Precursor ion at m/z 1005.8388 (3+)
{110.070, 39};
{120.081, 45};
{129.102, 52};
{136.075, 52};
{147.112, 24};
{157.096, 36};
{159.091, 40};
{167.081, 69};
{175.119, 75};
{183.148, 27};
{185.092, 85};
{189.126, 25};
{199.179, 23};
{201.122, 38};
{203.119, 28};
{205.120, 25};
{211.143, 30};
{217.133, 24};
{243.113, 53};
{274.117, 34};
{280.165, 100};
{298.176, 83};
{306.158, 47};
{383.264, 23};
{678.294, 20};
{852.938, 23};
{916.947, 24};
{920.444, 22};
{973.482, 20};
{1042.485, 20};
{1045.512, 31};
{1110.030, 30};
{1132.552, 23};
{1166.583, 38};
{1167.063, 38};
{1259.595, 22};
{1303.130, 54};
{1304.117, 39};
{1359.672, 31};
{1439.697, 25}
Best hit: PSLISWLEQEESRTVQGGVLQGWEMR
Confidence: 99%
Modifications: none | Formula: C132H207N37O42S | Mass error: +0.9 ppm | Share of listed intensity explained: 58% | Observed mass: 3014.495 Da | Order taken from the database: Q9-E10, E11-T14, V15-Q16, G17-Q21, G22-E24
Ions assigned:
ion	m/z
y1	175.119
y2	306.158
y5	678.294
y10	1132.552
y12	1359.672
y16++	916.947
y18++	1045.512
y19++	1110.030
y20++	1166.583
y21++	1259.595
y22++	1303.130
y25+++	973.482
b2	185.092
b3	298.176
b2-H2O	167.081
b3-H2O	280.165
a2	157.096
int SL	201.122
int SW	274.117
imm(W)	159.091

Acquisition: Sample details: run type: standard. Peptides were fragmented with HCD. Material: synthetic peptides.